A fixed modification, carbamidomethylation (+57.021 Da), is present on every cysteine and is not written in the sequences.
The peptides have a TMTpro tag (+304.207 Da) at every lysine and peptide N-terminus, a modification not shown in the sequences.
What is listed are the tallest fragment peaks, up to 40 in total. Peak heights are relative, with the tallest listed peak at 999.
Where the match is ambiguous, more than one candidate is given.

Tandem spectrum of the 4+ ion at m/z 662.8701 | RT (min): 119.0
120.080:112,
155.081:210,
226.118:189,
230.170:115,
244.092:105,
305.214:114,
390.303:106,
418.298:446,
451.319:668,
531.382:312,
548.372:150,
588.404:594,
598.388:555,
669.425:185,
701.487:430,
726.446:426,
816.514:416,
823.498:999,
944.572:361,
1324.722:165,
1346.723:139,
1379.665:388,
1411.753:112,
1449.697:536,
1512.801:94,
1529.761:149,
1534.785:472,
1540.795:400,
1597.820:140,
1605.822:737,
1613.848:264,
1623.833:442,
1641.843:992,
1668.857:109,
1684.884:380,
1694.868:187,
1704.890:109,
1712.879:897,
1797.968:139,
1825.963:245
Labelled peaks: imm F (120.080) | int PG (155.081) | int PGA (226.118) | int DQ (244.092) | whole tag (305.214) | a1 (390.303) | b1 (418.298) | y1 (451.319) | b2 (531.382) | b3 (588.404) | y2 (598.388) | y3 (669.425) | b4 (701.487) | y4 (726.446) | b5 (816.514) | y5 (823.498) | b6 (944.572) | precursor²⁺ (1324.722) | y10 (1346.723) | a12 (1512.801) | y12 (1534.785) | b12 (1540.795) | y13 (1605.822) | a13 (1613.848) | b13-H2O (1623.833) | b13 (1641.843) | a14 (1684.884) | b14-H2O (1694.868) | y14 (1704.890) | b14 (1712.879) | a15 (1797.968) | b15 (1825.963)
Assignment: IIGLDQVAGMSETALPGAFK plus a sodium ion in place of a proton (+21.982 Da), site not determined - 0.90
Protein match: Myosin-9 (Myh9, Q8VDD5) | Protein's organism: Mus musculus | Measured neutral mass: 2647.451 Da

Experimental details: The sample analysed here came from Mus musculus. Recorded for this sample: material: chondrocytes; extract: total protein (unenriched); fraction: 03. Digest: trypsin. The instrument used was Orbitrap Fusion Lumos.